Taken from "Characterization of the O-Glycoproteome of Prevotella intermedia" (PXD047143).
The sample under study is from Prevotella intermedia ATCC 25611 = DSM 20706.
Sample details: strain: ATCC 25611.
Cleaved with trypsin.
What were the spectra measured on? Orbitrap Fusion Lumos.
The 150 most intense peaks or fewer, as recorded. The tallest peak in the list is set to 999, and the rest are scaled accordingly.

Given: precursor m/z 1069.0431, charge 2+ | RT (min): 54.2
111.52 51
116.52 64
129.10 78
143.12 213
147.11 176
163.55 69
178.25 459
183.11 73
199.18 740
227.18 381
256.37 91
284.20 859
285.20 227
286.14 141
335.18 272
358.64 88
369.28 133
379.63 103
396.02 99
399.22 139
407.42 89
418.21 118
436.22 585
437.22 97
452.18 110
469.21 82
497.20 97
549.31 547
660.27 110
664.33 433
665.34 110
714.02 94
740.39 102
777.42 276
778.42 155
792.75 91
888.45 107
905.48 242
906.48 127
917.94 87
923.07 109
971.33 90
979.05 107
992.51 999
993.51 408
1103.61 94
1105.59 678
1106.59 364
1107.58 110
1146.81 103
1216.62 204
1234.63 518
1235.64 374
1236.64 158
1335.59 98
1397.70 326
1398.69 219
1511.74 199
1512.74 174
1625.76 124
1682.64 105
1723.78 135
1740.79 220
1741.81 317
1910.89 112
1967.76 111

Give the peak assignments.
147.11  y1
335.18  y3
436.22  y4
549.31  y5
664.33  y6
777.42  y7
905.48  y8
992.51  y9
1105.59  y10
1234.63  y11
1397.70  y12
1511.74  y13
1740.79  y15
227.18  b2
284.20  b3
740.39  b7
129.10  y1-H2O
418.21  y4-H2O
888.45  y8-NH3
1216.62  y11-H2O
1723.78  y15-NH3
199.18  a2
286.14  int GID
399.22  int LGID
285.20  b3 isotope
437.22  y4 isotope
665.34  y6 isotope
778.42  y7 isotope
906.48  y8 isotope
993.51  y9 isotope
1106.59  y10 isotope
1235.64  y11 isotope
1236.64  y11 2nd isotope
1398.69  y12 isotope
1512.74  y13 isotope
1741.81  y15 isotope

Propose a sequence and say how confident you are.
LLGIDNNYELSQLDLTGMK, 0.99

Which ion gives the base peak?
m/z 992.51 is assigned as y9, that is, the last 9 residues (SQLDLTGMK), charge 1+.

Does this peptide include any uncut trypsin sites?
Missed cleavages: none.

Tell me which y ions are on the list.
y1, y3, y4, y5, y6, y7, y8, y9, y10, y11, y12, y13 and y15.

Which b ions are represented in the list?
b2, b3 and b7.